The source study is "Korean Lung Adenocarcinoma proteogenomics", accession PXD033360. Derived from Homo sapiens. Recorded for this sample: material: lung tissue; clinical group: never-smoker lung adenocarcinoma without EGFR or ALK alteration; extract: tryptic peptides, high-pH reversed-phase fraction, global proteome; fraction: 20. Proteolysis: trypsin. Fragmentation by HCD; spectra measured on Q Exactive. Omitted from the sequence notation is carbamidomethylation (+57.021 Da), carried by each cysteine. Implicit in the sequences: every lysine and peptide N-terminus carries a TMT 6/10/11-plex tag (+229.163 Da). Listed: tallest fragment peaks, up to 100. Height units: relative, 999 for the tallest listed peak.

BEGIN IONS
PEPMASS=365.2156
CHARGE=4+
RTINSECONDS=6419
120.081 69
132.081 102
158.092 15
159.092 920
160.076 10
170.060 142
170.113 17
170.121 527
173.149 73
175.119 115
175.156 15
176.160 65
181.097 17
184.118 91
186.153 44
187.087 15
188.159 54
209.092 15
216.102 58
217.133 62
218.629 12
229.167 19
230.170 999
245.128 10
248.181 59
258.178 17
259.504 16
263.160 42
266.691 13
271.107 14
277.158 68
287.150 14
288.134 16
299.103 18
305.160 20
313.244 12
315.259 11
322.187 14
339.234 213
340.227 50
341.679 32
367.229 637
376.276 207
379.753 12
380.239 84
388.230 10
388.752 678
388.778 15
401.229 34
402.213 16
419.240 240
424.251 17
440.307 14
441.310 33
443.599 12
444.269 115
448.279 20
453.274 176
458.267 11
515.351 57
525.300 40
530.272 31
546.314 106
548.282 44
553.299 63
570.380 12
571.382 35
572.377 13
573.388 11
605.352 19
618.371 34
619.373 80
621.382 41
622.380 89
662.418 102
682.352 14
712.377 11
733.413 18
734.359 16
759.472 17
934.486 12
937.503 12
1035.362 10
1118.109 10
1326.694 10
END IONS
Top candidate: HWEPFRK, 0.99
Modified residues: only the fixed ones | Molecular formula: C64[13C]8H106N16[15N]2O14 | Theoretical neutral mass: 1456.8345 Da | Intensity explained: 66% | Bonds covered: 6 of 6 | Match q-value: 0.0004 | Protein's organism: Homo sapiens | Residues whose order the peaks leave open: none
Labelled peaks:
120.081 F immonium
159.092 W immonium
184.118 b1 2+
217.133 int PF-CO
230.170 cleaved tag
245.128 int PF
258.178 y2-NH3 2+
259.504 y4 3+
266.691 y2 2+
277.158 b2 2+
339.234 a1
340.227 y3 2+
341.679 b3 2+
367.229 b1
376.276 y1
380.239 y4-NH3 2+
388.752 y4 2+
401.229 int PFR
444.269 y5-H2O 2+
453.274 y5 2+
515.351 y2-NH3
530.272 int EPFR
546.314 y6 2+
662.418 y3-NH3
682.352 b3
759.472 y4-NH3